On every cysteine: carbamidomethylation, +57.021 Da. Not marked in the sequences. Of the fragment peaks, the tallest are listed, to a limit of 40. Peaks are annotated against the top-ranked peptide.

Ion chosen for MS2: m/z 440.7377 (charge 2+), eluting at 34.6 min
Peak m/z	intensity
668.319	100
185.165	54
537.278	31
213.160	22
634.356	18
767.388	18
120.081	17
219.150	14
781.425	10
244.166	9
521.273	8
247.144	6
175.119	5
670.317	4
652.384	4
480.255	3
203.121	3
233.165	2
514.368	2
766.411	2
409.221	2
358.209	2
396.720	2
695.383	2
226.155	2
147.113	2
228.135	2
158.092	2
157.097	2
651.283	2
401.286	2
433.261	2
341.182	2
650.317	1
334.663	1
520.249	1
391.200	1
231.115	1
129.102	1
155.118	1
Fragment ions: y1 +R (175.12), y3 +SF (409.22), y4 +A (480.26), y5 +G (537.28), y6 +M (668.32), y6²⁺ (334.66), y7 +V (767.39), b2 +IV (213.16), y1-NH3 (158.09), y5-NH3 (520.25), a2 (185.17), int VM-CO (203.12), int VM (231.12), immonium F (120.08)
Ranked matches:
#1 IVMGASFR | probable
Elemental formula: C39H65N11O10S; Backbone bonds with an ion: 6 of 7; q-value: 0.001; Protein match: Transaldolase (Taldo1, Q93092); Taxon: Mus musculus; Precursor neutral mass: 879.461 Da

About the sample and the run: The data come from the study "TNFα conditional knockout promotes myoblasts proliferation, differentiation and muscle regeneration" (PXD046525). Taxonomy: Mus musculus. Sample details: material: primary myoblasts; genotype: floxed control (Tnf flox); time: 2 days differentiation; extract: cytoplasmic protein fraction. Protease: trypsin. Instrument and fragmentation method: Orbitrap Exploris 480, HCD.